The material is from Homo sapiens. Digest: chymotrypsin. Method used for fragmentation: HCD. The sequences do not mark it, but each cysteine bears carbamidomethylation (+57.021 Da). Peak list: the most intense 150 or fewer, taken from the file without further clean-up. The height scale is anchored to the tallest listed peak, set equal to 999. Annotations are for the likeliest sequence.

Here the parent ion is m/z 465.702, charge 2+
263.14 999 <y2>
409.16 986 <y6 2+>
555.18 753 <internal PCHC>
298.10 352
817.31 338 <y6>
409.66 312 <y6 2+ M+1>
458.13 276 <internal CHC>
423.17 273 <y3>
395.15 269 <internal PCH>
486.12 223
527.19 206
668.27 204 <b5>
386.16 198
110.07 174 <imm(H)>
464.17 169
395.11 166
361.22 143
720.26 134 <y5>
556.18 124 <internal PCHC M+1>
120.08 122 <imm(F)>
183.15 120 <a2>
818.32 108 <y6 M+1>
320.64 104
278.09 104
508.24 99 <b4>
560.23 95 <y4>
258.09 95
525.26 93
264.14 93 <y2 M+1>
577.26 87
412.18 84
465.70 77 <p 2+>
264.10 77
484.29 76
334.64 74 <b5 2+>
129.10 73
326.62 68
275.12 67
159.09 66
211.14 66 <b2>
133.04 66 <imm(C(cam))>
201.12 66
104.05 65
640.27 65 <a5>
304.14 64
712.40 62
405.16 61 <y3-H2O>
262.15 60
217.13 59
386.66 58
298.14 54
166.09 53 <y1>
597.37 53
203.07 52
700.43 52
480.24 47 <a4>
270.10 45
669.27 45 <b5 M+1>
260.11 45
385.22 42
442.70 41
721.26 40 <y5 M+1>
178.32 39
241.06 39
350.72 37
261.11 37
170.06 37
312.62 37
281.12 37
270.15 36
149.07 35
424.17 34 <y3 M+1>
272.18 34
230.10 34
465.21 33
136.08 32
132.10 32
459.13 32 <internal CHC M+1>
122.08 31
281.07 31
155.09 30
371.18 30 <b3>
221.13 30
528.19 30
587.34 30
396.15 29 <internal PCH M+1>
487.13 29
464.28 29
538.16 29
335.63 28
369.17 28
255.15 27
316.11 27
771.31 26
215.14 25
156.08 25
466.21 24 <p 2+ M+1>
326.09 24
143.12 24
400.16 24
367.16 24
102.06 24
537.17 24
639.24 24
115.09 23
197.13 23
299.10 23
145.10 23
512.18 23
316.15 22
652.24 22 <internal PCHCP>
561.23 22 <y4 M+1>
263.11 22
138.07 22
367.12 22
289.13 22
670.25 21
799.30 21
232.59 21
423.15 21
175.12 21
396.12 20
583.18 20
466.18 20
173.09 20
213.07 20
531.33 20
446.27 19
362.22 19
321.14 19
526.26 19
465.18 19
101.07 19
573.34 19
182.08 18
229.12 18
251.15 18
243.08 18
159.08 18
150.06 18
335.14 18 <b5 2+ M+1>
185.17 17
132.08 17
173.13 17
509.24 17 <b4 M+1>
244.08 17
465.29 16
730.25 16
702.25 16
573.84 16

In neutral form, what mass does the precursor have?
929.389 Da, obtained as 2 × (m/z − 1.00728).

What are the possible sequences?
LPCHCPF [0.99]

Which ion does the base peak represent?
The signal at m/z 263.14 corresponds to y2, namely the last 2 residues (PF), charge 1+.

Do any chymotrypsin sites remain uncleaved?
None present.

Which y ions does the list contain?
y1, y2, y3, y4, y5 and y6.